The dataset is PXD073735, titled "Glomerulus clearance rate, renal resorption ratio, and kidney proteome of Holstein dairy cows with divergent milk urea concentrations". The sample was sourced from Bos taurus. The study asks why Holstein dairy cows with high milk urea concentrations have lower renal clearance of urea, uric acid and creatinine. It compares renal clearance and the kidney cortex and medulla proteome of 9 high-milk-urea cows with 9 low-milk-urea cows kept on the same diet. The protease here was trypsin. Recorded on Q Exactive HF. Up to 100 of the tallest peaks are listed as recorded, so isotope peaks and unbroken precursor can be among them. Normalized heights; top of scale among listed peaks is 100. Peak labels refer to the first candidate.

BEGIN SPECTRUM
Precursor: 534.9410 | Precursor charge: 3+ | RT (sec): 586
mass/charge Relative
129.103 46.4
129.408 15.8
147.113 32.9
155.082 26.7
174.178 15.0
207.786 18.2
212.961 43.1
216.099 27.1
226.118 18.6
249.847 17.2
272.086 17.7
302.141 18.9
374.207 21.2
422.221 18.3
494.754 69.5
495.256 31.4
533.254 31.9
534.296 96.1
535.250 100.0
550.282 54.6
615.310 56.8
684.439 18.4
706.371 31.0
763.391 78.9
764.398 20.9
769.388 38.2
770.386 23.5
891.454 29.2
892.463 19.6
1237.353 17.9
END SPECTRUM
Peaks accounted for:
y1-H2O	129.103
y1	147.113
int PG	155.082
int QS	216.099
int PGA	226.118
b4	374.207
y4	422.221
y11²⁺	494.754
y11²⁺ isotope	495.256
y5-NH3	533.254
y5	550.282
b7	615.310
y7	706.371
y8	763.391
y8 isotope	764.398
b9	769.388
b9 isotope	770.386
y10	891.454
y10 isotope	892.463
Potential peptides: {"KTGSPGSPGAGGVQSTSK": "near certain"}
Chemical formula: C65H111N21O26; Precursor mass error: +0.2 ppm; Bond coverage: 9 of 17; Protein match: Dynein light intermediate chain (DYNC1LI2, A0AAA9TTF2); Residues: 440-457; Organism: Bos taurus; Residues the ladder does not order: K1-S4, P5-S7, G12-V13, S15-S17